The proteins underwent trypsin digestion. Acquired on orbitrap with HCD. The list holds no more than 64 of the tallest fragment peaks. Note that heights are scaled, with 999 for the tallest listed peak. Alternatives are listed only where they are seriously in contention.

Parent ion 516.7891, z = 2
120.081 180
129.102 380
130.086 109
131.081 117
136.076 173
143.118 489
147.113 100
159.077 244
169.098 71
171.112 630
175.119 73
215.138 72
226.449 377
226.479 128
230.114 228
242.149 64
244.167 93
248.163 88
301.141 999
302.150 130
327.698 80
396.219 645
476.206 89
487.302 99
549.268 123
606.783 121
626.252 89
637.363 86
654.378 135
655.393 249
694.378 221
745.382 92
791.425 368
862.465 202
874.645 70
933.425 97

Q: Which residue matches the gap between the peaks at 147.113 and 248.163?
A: gap=101.050; residue=threonine (T); residue mass=101.048

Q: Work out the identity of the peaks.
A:
147.113	y1 +K
248.163	y2 +T
637.363	y5 +FIE
694.378	y6 +G
791.425	y7 +P
862.465	y8 +A
171.112	b2 +AV
242.149	b3 +A
396.219	b5 +PG
129.102	y1-H2O
130.086	y1-NH3
143.118	a2
169.098	internal AP
302.150	internal PGF
120.081	immonium F

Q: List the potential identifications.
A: AVAPGFIETK
Probability correct: 99%

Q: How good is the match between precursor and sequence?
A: The calculated m/z comes out at 516.7898, for an error of -1.5 ppm.

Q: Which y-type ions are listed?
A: y1, y2, y5, y6, y7 and y8.

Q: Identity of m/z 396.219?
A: m/z 396.219 is labelled b5, which refers to the first 5 residues (AVAPG), charge 1+.

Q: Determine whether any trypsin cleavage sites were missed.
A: The peptide contains none.